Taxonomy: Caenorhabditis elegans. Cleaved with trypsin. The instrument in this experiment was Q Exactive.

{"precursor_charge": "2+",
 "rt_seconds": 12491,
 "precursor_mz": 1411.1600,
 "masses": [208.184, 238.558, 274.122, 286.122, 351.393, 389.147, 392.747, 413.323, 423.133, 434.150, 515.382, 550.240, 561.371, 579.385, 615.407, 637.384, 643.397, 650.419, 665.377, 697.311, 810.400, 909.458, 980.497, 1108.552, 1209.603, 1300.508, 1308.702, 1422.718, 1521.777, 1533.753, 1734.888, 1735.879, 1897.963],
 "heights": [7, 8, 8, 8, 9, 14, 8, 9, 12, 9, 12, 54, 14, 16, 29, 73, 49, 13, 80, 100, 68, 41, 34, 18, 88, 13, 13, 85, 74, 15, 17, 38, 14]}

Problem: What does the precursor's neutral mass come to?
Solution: Evaluating 2 × (m/z − 1.00728) gives 2820.305 Da.

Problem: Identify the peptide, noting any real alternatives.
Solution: FDC[+57.0215]LC[+57.0215]DLYNVVNVTQAVIFC[+57.0215]NTR (confident)

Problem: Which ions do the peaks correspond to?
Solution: y5 (697.311), y10 (1209.603), y12 (1422.718), y13 (1521.777), y6 (810.400), y4 (550.240), y7 (909.458), y8 (980.497), y9 (1108.552), y15 (1734.888), int(DC[+57.0215]L) (389.147), y16 (1897.963), b10 (1300.508), b3 (423.133), int(C[+57.0215]LC[+57.0215]) (434.150), int(C[+57.0215]L) (274.122)